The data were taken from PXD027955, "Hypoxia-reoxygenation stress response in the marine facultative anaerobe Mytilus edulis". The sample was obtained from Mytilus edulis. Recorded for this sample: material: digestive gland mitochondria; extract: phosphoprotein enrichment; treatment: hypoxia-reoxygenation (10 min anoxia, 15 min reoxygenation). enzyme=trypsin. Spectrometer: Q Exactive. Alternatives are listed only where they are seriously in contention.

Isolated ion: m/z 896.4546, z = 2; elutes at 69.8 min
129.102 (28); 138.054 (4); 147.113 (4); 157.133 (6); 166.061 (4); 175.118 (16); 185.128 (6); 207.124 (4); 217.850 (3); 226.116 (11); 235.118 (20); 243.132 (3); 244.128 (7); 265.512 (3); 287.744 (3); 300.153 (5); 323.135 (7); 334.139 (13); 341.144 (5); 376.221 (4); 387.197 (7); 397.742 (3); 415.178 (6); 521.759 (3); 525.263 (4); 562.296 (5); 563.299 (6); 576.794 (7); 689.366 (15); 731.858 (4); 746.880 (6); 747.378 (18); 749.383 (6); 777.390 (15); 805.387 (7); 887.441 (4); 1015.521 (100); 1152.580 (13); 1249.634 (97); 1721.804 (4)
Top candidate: ALDDKPHPISMSLPDR, very high, 99%
PTMs: none | Chemical formula: C77H126N22O25S | Monoisotopic mass: 1790.8985 Da | Precursor mass error: -2.2 ppm | Matched intensity: 71% | Protein match: DUOX (MEDL_49122, A0A8S3TSJ0) | Location: 196-211 | Taxon: Mytilus edulis | Observed mass: 1790.895 Da | Order taken from the database: A1-L2, P8-I9, S10-L13, P14-D15
Labelled peaks: 157.133 a(2) | 175.118 y(1) | 185.128 b(2) | 207.124 internal PH-CO | 235.118 internal PH | 244.128 internal DK | 300.153 b(3) | 387.197 y(3) | 415.178 b(4) | 525.263 b(5)-H2O | 576.794 y(10)^2+ | 689.366 y(12)^2+ | 746.880 y(13)^2+ | 777.390 b(7) | 805.387 y(7) | 887.441 precursor-H2O^2+ | 1015.521 y(9) | 1152.580 y(10) | 1249.634 y(11)